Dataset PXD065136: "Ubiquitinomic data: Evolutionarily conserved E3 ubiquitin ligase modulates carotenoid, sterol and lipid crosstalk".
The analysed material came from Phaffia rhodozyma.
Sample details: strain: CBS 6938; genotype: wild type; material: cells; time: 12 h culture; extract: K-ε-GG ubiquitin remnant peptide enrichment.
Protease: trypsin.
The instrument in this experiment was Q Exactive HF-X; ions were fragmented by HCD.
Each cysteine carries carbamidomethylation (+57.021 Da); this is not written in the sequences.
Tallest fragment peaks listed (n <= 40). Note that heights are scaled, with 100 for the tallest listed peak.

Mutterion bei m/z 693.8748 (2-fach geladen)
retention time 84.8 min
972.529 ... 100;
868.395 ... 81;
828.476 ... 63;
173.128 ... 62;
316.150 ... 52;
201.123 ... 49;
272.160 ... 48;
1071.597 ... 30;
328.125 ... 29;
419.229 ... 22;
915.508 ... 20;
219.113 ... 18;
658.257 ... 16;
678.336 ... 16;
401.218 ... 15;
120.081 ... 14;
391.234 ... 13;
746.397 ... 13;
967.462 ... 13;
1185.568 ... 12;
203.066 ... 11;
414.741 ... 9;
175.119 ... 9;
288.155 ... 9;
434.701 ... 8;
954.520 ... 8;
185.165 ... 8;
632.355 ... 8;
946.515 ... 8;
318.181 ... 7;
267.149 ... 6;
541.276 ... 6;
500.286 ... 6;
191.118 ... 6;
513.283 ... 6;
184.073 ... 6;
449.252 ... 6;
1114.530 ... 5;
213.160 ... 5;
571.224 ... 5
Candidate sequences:
1. SDIVGSPVCALLR 99%
Elemental formula: C59H103N17O19S | Source protein: C-1-tetrahydrofolate synthase, cytoplasmic (A0A0F7SN47) | Precursor neutral mass: 1385.735 Da | Stretches of unproven order: S1-D2, P7-V8, C9-L12
Fragment annotation:
* 175.119 = y1
* 632.355 = y5
* 828.476 = y7
* 414.741 = y7²⁺
* 915.508 = y8
* 972.529 = y9
* 1071.597 = y10
* 203.066 = b2
* 316.150 = b3
* 449.252 = y8-H2O²⁺
* 954.520 = y9-H2O
* 288.155 = a3
* 541.276 = internal PVCAL